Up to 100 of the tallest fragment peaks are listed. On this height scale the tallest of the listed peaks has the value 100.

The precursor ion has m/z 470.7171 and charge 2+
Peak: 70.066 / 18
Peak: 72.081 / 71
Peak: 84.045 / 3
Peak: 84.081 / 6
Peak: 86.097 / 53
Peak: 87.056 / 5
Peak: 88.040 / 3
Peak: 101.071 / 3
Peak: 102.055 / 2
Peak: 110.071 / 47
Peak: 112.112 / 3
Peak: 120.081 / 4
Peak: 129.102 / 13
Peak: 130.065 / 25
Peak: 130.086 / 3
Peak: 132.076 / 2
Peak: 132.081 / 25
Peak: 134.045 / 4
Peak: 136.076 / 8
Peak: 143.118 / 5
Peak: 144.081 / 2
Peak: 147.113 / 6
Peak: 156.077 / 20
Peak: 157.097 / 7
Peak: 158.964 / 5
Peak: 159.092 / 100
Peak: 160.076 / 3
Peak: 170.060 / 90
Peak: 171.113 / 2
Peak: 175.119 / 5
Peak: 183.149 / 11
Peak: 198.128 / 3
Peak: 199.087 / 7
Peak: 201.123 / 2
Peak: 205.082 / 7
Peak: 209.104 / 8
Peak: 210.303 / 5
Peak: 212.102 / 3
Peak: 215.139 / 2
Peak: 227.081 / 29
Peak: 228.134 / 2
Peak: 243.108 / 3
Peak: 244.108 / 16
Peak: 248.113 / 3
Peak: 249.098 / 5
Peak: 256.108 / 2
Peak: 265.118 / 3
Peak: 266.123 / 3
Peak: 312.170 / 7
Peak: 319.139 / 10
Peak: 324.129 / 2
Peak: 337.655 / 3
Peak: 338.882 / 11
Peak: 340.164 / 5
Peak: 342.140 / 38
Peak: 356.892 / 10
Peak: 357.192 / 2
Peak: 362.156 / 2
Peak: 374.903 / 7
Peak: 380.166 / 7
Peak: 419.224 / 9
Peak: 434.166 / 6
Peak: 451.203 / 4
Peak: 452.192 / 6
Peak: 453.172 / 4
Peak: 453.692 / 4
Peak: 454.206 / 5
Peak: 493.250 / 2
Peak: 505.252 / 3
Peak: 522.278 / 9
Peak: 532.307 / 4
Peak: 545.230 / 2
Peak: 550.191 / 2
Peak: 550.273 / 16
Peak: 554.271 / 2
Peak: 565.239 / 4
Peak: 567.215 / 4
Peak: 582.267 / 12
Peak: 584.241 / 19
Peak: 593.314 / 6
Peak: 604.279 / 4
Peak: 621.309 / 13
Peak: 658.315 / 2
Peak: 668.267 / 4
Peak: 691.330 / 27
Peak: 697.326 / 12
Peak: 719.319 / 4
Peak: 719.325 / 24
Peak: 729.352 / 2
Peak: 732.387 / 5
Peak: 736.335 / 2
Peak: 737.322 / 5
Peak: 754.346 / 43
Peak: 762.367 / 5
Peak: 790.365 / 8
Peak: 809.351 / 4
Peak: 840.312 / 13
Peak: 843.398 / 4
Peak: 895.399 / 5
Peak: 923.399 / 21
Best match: WGLNQHAD (confident)
Modifications: none | Formula: C41H57N13O13 | Mass error: -0.2 ppm | Protein match: ABC uptake transporter, permease protein (NVIE_028060, A0A060HVJ9) | Taxon: Nitrososphaera viennensis | Residues the ladder does not order: N4-Q5
Assigned peaks: Imm-Q-NH3 = 84.045, Imm-L/I = 86.097, Imm-N = 87.056, Imm-D = 88.040, Imm-Q = 101.071, Imm-H = 110.071, y1+ = 134.045, Imm-W = 159.092, y2+ = 205.082, b2+ = 244.108, y3-H2O+ = 324.129, y6-H2O++ = 340.164, y3+ = 342.140, b3+ = 357.192, internal-NQH = 380.166, internal-NQHA = 451.203, y4-H2O+ = 452.192, y4-NH3+ = 453.172, b4-NH3+ = 454.206, internal-LNQH = 493.250, y5-NH3+ = 567.215, b5-NH3+ = 582.267, y5+ = 584.241, y6+ = 697.326, b6-NH3+ = 719.325, y7-H2O+ = 736.335, y7-NH3+ = 737.322, y7+ = 754.346, b7-NH3+ = 790.365

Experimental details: Species sampled: Nitrososphaera viennensis EN76. Sample conditions: strain: EN76; material: membrane fraction; medium: freshwater medium with ammonium chloride and pyruvate; setting: continuous bioreactor culture; extract: n-dodecyl-beta-D-maltoside solubilised membrane proteins, gel bands. Digestion protease: trypsin. Instrument of acquisition: Q Exactive HF. Processing: isotope clusters collapsed and converted to charge 1; other peaks left as measured.